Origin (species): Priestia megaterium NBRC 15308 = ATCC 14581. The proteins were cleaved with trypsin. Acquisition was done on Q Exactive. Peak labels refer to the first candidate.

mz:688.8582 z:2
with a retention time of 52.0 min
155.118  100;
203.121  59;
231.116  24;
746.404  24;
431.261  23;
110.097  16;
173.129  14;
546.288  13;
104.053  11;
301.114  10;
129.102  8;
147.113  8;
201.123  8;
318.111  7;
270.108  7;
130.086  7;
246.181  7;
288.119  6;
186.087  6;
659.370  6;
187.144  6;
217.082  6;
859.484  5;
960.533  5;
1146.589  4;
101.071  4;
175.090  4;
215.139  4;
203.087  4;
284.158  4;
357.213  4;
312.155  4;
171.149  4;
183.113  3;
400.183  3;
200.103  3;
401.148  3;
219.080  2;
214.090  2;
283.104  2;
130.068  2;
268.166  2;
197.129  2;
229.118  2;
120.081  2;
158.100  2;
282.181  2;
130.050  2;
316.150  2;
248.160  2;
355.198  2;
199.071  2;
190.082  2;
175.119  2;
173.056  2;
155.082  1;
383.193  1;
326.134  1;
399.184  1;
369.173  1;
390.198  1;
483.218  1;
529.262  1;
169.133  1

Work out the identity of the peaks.
147.113 is y1 +K, 246.181 is y2 +V, 431.261 is y4 +GQ, 546.288 is y5 +D, 659.370 is y6 +I, 746.404 is y7 +S, 859.484 is y8 +L, 960.533 is y9 +T, 1146.589 is y11 +AD, 231.116 is b2 +VM, 129.102 is y1-H2O, 130.086 is y1-NH3, 357.213 is y3-NH3, 529.262 is y5-NH3, 203.121 is a2, 173.056 is internal DG, 173.129 is internal LS-CO, 183.113 is internal LS-H2O, 186.087 is internal GQ, 187.144 is internal TL-CO, 197.129 is internal TL-H2O, 199.071 is internal DT-H2O, 201.123 is internal LS, 215.139 is internal TL, 217.082 is internal DT, 229.118 is internal ID, 270.108 is internal ADT-H2O, 288.119 is internal ADT, 301.114 is internal DGQ, 316.150 is internal SID, 318.111 is internal MAD, 400.183 is internal DGQV, 101.071 is immonium Q, 104.053 is immonium M

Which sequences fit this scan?
VMADTLSIDGQVK (secure)

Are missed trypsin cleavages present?
None.